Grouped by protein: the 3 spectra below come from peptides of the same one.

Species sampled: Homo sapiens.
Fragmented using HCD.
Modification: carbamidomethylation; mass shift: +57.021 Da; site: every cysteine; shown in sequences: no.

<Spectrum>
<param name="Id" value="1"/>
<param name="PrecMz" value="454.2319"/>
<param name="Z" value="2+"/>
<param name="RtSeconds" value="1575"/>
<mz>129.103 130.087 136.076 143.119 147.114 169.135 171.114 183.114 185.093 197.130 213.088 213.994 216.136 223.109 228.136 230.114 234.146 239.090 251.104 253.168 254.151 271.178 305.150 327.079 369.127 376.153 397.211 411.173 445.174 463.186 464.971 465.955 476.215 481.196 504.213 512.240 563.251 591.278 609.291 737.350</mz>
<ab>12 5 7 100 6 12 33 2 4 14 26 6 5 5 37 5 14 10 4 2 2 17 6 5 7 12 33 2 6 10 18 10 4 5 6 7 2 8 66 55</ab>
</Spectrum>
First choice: GLGAPDYSK
Chance of being right: 99%
Peak labels:
| m/z | ion |
|---|---|
| 143.119 | a2 |
| 609.291 | y5 |
| 737.350 | y7 |
| 228.136 | b3 |
| 171.114 | b2 |
| 397.211 | y3 |
| 213.088 | internal PD |
| 234.146 | y2 |
| 376.153 | internal PDY |
| 129.103 | y1-H2O |
| 463.186 | internal PDYS |
| 591.278 | y5-H2O |
| 136.076 | immonium Y |
| 512.240 | y4 |
| 147.114 | y1 |
| 305.150 | y5 2+ |
| 223.109 | internal YS-CO |
| 130.087 | y1-NH3 |
| 216.136 | y2-H2O |
| 251.104 | internal YS |
| 185.093 | internal PD-CO |

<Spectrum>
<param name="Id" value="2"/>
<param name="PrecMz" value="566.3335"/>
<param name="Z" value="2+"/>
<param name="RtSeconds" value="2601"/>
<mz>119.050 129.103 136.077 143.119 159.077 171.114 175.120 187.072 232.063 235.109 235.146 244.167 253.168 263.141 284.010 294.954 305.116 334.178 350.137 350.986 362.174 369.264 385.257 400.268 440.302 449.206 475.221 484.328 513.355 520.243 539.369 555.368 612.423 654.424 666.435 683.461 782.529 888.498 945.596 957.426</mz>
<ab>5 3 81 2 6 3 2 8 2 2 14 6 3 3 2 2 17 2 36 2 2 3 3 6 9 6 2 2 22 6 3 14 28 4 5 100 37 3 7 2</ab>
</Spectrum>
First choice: DAYVAVIRPK
Chance of being right: 99%
Peak labels:
| m/z | ion |
|---|---|
| 683.461 | y6 |
| 136.077 | immonium Y |
| 782.529 | y7 |
| 350.137 | b3 |
| 612.423 | y5 |
| 513.355 | y4 |
| 235.146 | internal YV-CO |
| 440.302 | internal AVIR |
| 187.072 | b2 |
| 945.596 | y8 |
| 159.077 | a2 |
| 449.206 | b4 |
| 520.243 | b5 |
| 244.167 | y2 |
| 400.268 | y3 |
| 666.435 | y6-NH3 |
| 888.498 | b8 |
| 171.114 | internal VA |
| 369.264 | internal VIR |
| 263.141 | internal YV |
| 129.103 | y1-H2O |
| 143.119 | internal VA-CO |
| 334.178 | internal AYV |
| 235.109 | internal AY |

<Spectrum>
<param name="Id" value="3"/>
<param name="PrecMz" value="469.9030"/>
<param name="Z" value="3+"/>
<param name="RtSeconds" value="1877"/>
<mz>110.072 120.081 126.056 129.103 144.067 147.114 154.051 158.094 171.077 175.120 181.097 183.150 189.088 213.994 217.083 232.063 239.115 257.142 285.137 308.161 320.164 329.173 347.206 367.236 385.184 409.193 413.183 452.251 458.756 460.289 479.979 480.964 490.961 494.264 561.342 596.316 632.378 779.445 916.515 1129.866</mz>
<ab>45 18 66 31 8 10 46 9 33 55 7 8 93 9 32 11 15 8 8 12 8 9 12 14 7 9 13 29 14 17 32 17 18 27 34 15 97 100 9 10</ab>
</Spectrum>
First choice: SESSTHFATLTAR
Chance of being right: 99%
Peak labels:
| m/z | ion |
|---|---|
| 779.445 | y7 |
| 632.378 | y6 |
| 189.088 | a2 |
| 175.120 | y1 |
| 110.072 | immonium H |
| 561.342 | y5 |
| 217.083 | b2 |
| 120.081 | immonium F |
| 460.289 | y4 |
| 596.316 | y11 2+ |
| 239.115 | internal TH |
| 458.756 | y8 2+ |
| 413.183 | internal SSTH |
| 347.206 | y3 |
| 916.515 | y8 |
| 158.094 | y1-NH3 |
| 320.164 | internal FAT |
| 285.137 | internal HF |
| 257.142 | internal HF-CO |

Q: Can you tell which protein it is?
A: Krev interaction trapped protein 1 (KRIT1, O00522).

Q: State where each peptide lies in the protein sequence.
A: DAYVAVIRPK (9-18), SESSTHFATLTAR (143-155), GLGAPDYSK (254-262).

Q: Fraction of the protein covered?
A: Together they cover 32 out of 736 residues (4%).